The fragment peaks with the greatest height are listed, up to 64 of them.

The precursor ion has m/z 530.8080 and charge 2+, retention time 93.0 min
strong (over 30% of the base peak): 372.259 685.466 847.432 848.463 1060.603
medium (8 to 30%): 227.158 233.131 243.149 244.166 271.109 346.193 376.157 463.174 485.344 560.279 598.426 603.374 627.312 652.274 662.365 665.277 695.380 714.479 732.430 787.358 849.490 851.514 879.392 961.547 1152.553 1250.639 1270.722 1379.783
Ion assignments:
y4 485.34
y5 598.43
y6 685.47
b3 376.16
b4 463.17
parent 1060.60
Hits:
#1 YDPSLKPLK (confidence 90%)
Modifications: none; Elemental formula: C50H81N11O14; Calculated mass: 1059.5964 Da; Error: +4.7 ppm; Matched intensity: 33%; Order not shown by the fragments: Y1-P3, K6-K9

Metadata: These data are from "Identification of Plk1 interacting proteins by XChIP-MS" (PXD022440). Taxon: Xenopus laevis. Proteins were cut into peptides with trypsin. Run on TripleTOF 4600.